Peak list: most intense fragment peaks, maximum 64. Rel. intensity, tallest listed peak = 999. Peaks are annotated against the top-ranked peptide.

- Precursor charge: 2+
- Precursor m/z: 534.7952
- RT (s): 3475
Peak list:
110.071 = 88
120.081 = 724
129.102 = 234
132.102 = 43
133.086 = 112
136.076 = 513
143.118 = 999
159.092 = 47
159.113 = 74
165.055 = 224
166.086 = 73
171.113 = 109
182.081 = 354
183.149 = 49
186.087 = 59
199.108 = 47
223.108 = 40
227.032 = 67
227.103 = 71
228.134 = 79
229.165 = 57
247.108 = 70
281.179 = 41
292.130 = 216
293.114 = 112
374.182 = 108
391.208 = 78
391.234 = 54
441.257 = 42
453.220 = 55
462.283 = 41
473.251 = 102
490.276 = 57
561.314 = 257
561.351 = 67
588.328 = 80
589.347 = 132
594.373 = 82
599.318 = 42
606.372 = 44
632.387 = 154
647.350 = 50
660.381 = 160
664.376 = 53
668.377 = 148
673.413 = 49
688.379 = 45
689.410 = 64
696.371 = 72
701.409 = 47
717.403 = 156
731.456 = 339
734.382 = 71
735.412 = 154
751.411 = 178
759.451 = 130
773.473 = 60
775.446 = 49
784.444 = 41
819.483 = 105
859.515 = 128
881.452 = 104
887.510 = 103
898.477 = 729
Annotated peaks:
y1+ +Y 182.081
y5+ 664.376
y6+ +S 751.411
y7+ +F 898.477
b2+ +GI 171.113
b5+ +FSR 561.314
b6+ +V 660.381
b7+ +V 759.451
b8+ +Q 887.510
y2-H2O+ 292.130
y2-NH3+ 293.114
y5-NH3+ 647.350
y6-NH3+ 734.382
y7-NH3+ 881.452
a2+ 143.118
a6+ 632.387
a7+ 731.456
a8+ 859.515
internal VQ 228.134
internal FSR 391.208
internal FSRV 490.276
imm(F) 120.081
imm(Y) 136.076
Best match: GIFSRVVQY
Probability correct: 99%
Modifications: none
Intensity explained: 64%
Backbone bonds with an ion: 7 of 8
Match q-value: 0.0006
Protein match: Large ribosomal subunit protein bL20m (MRPL20, Q9BYC9)
Residues: 140-148
Protein's organism: Homo sapiens
Observed mass: 1067.576 Da
Stretches of unproven order: G1-I2

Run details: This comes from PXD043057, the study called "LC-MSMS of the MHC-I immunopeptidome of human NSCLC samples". The sample analysed here came from Homo sapiens. Sample conditions: material: lung tumor tissue; clinical group: non-small cell lung carcinoma; extract: MHC class I immunoprecipitation (W6/32), eluted peptides. Proteolytic digestion was not part of the sample preparation. The mass spectrometer used for acquisition was orbitrap.